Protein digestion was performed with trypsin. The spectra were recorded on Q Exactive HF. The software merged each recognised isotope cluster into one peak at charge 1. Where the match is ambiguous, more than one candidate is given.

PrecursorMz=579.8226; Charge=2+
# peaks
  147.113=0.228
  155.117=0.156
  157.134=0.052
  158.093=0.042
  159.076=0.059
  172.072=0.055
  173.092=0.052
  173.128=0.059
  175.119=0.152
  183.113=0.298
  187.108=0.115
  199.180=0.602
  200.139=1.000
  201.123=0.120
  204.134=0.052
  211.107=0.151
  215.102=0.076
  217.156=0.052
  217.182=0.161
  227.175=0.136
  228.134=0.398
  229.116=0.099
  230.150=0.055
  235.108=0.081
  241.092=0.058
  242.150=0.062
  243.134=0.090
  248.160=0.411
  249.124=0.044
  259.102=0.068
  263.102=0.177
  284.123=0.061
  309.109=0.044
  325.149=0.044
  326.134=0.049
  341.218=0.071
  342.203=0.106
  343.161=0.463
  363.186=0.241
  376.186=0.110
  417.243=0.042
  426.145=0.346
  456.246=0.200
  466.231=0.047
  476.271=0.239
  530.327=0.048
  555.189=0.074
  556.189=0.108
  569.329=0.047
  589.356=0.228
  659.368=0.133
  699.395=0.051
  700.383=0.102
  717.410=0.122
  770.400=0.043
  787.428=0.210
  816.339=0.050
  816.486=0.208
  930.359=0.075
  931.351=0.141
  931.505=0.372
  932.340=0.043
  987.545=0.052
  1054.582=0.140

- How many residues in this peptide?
  Residues: 10.

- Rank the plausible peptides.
  NLDVQLLDTK (99%)

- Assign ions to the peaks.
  {"y1": 147.11, "DV-CO internal": 187.11, "LL-CO internal": 199.18, "a2": 200.14, "LD-CO internal": 201.12, "b2-NH3": 211.11, "DV internal": 215.10, "LL internal": 227.18, "b2": 228.13, "LD internal": 229.12, "y2-H2O": 230.15, "QL internal": 242.15, "y2": 248.16, "b3-H2O": 325.15, "b3-NH3": 326.13, "VQL internal": 341.22, "LLD internal": 342.20, "b3": 343.16, "y3": 363.19, "LDVQ internal": 456.25, "y4": 476.27, "y5": 589.36, "y6-H2O": 699.40, "y6-NH3": 700.38, "y6": 717.41, "y7": 816.49, "y8": 931.51}

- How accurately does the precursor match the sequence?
  Calculation gives m/z 579.8219, hence an error of +1.2 ppm.

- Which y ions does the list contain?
  y1, y2, y3, y4, y5, y6, y7 and y8.

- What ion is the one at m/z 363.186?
  The peak at m/z 363.186 belongs to y3, i.e. the last 3 residues (DTK), charge 1+.

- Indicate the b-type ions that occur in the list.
  b2 and b3.